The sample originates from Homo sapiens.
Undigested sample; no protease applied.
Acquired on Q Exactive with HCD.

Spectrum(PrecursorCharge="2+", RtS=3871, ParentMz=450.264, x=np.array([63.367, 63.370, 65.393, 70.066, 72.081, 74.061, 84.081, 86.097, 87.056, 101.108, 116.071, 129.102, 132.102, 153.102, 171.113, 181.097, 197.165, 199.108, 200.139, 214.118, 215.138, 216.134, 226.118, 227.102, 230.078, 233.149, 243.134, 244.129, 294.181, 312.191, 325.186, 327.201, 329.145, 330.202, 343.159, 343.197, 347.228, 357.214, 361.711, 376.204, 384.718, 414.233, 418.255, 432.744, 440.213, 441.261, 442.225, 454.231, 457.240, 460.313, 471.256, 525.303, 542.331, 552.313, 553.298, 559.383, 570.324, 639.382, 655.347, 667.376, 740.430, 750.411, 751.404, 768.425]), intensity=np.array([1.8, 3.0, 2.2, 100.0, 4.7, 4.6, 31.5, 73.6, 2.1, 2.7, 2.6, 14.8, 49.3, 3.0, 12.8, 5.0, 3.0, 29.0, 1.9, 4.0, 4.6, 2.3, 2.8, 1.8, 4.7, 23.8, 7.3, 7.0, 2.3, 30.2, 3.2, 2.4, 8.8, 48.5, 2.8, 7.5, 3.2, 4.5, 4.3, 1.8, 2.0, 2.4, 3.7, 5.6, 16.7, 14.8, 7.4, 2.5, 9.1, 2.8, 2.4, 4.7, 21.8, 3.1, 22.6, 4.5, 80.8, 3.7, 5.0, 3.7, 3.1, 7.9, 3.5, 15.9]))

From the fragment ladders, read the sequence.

With a charge of 2+, the precursor at m/z 450.264 amounts to 898.513 Da as a neutral molecule.

The y ions, taken from the C-terminus, build up from water plus a proton (19.018):
y1 132.102: +113.084 = L/I
y2 233.149: +101.047 = T
y3 330.202: +97.053 = P
Last y -> MH+ (whole peptide): 569.32 = unidentified residues

Starting from a proton (1.007), the b series reads from the N-terminus:
b2 244.129: +243.122 = perhaps D + K, or R + S (order unknown)
b3 343.197: +99.068 = V
b4 457.240: +114.043 = N
b5 570.324: +113.084 = L/I
b6 667.376: +97.052 = P
b7 768.425: +101.049 = T
Last b ion to MH+ minus water: 113.09 = L/I

Combined: [gap 243.122]VNLPTL. These steps give only the mass of each gap. Each L may be isoleucine.

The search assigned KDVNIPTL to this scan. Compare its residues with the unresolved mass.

243.122 = KD (calculated 243.122)
Calculated mass 898.512 Da; observed 898.513 Da.

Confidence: near certain
Interpreted peaks: {"immonium P": 70.07, "immonium V": 72.08, "immonium T": 74.06, "immonium K-NH3": 84.08, "immonium L/I": 86.10, "immonium N": 87.06, "a1": 101.11, "y1": 132.10, "internal-PT-CO": 171.11, "internal-PT-H2O": 181.10, "internal-PT": 199.11, "internal-VN": 214.12, "y2-H2O": 215.14, "a2": 216.13, "b2-H2O": 226.12, "b2-NH3": 227.10, "y2": 233.15, "b2": 244.13, "y3-H2O": 312.19, "b3-H2O": 325.19, "internal-VNI": 327.20, "internal-DVN": 329.15, "y3": 330.20, "b3": 343.20, "b7-NH3++": 376.20, "b7++": 384.72, "b4-NH3": 440.21, "p-H2O++": 441.26, "b4": 457.24, "a5": 542.33, "b5-H2O": 552.31, "b5-NH3": 553.30, "b5": 570.32, "a6": 639.38, "b6": 667.38, "a7": 740.43, "b7-H2O": 750.41, "b7-NH3": 751.40, "b7": 768.43}